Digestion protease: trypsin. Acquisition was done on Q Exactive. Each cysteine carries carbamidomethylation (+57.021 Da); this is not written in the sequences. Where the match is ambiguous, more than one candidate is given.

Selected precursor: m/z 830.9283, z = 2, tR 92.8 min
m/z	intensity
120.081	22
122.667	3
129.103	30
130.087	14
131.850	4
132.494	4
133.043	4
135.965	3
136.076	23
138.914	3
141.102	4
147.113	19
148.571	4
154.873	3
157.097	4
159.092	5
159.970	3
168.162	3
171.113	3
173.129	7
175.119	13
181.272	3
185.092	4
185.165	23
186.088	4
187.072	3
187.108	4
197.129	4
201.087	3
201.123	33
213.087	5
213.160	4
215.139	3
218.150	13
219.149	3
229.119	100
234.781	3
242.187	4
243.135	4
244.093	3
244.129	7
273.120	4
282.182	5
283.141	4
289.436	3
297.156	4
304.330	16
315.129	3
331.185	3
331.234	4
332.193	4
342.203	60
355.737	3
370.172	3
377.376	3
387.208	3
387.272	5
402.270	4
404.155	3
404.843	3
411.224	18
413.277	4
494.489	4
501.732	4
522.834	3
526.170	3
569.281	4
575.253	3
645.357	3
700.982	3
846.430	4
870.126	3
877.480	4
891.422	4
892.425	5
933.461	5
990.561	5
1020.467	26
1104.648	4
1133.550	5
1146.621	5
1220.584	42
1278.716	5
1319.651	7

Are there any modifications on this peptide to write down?
No modifications to list.

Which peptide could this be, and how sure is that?
VELVSLEDMENALAK, secure

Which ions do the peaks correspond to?
129.103 -> y(1)-H2O | 130.087 -> y(1)-NH3 | 147.113 -> y(1) | 185.165 -> int. LV-CO | 186.088 -> int. NA | 187.108 -> int. VS | 201.123 -> a(2) | 213.160 -> int. LV | 215.139 -> int. EL-CO | 218.150 -> y(2) | 229.119 -> b(2) | 243.135 -> int. EL | 244.093 -> int. EN | 315.129 -> int. ENA | 331.234 -> y(3) | 342.203 -> b(3) | 402.270 -> y(4) | 413.277 -> int. LVSL | 501.732 -> y(9)-H2O^2 | 645.357 -> y(6) | 891.422 -> y(8) | 1020.467 -> y(9) | 1133.550 -> y(10) | 1220.584 -> y(11) | 1319.651 -> y(12)

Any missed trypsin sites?
The peptide contains none.

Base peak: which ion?
Ion: b(2). m/z: 229.119. Corresponds to the first 2 residues (VE), charge 1+.

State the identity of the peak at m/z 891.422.
The signal at m/z 891.422 corresponds to y(8), namely the last 8 residues (DMENALAK), charge 1+.

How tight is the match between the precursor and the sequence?
The m/z should be 830.9267 in theory, so the error is +1.9 ppm.